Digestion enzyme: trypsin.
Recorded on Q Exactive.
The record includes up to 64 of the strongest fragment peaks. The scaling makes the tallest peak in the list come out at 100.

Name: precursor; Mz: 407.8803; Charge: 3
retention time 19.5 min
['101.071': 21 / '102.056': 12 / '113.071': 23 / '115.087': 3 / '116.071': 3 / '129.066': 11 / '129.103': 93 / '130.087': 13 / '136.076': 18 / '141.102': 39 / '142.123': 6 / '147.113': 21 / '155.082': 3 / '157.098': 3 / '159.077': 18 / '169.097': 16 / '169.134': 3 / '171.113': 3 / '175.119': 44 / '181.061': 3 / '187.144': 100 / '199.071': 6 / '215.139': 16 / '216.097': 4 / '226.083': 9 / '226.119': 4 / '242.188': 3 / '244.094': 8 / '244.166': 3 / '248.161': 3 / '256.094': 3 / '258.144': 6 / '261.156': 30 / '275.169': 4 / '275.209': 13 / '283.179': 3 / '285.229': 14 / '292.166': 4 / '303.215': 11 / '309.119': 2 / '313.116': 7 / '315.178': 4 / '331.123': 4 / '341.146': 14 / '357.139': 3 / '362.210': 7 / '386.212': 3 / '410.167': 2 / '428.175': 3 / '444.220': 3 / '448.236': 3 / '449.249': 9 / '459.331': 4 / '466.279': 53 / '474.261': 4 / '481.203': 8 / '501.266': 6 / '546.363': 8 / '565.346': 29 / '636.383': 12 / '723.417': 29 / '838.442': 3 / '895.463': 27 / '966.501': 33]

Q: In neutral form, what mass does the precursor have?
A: The neutral mass is 1220.619 Da, from (m/z − 1.00728) × 3.

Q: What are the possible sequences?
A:
1. GTPAGDSAVYKR	high

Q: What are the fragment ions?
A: {"y3": 466.279, "y1": 175.119, "y9": 966.501, "y4": 565.346, "y6": 723.417, "y8": 895.463, "b2": 159.077, "imm(Y)": 136.076, "internal-PAGD": 341.146, "y5": 636.383, "y2": 303.215, "y3-NH3": 449.249, "b6-H2O": 481.203, "internal-AGD": 244.094, "y6++": 362.210, "internal-SAV": 258.144, "internal-PAG": 226.119, "internal-AGDS": 331.123, "internal-PAGDS": 428.175, "y8++": 448.236, "y4++": 283.179, "y7": 838.442}

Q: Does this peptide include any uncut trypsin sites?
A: Yes: after K11 (1 in all).